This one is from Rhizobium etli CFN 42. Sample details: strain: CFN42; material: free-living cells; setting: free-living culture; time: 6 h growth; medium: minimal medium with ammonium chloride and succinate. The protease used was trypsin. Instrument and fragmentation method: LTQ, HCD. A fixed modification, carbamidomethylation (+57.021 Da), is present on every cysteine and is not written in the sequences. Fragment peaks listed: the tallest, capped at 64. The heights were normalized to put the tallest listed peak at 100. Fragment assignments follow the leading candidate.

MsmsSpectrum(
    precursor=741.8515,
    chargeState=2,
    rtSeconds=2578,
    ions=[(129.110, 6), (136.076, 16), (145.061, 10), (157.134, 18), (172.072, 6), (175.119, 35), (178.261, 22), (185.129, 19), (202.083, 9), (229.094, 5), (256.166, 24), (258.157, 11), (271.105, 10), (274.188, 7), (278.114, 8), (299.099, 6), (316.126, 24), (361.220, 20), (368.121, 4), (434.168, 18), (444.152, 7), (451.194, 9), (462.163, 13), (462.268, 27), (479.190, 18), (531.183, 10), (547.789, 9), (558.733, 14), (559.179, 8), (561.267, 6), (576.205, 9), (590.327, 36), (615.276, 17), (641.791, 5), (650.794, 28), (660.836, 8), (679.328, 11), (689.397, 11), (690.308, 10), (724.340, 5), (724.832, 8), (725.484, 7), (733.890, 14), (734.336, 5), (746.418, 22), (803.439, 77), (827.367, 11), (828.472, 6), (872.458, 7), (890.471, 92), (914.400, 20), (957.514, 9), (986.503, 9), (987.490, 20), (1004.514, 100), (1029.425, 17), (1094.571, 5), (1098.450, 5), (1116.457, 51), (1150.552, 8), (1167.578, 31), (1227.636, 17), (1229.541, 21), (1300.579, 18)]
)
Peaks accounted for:
1004.514 → y10
890.471 → y9
803.439 → y8
590.327 → y5
175.119 → y1
1167.578 → y11
462.268 → y4
316.126 → b4
746.418 → y7
361.220 → y3
987.490 → y10-NH3
479.190 → b5
136.076 → imm(Y)
462.163 → b5-NH3
689.397 → y6
145.061 → b2
451.194 → a5
202.083 → b3
986.503 → y10-H2O
576.205 → b6-NH3
278.114 → internal-NY
1150.552 → y11-NH3
274.188 → y2
872.458 → y9-H2O
172.072 → internal-GN
299.099 → b4-NH3
229.094 → internal-GGN
Proposed peptides: {"SGGNYNSGGVQTSVR": "99%"}
PTMs: none
Monoisotopic mass: 1481.6859 Da
Error: +1.7 ppm
Matched intensity: 57%
Cleavages seen: 13 of 14
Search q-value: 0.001
Protein match: Flagellar hook protein FlgE (flgEch, Q2KCE1)
Position in protein: 51-65
Measured neutral mass: 1481.688 Da
Termini: one end was not made by the enzyme
Residues whose order the peaks leave open: S1-G2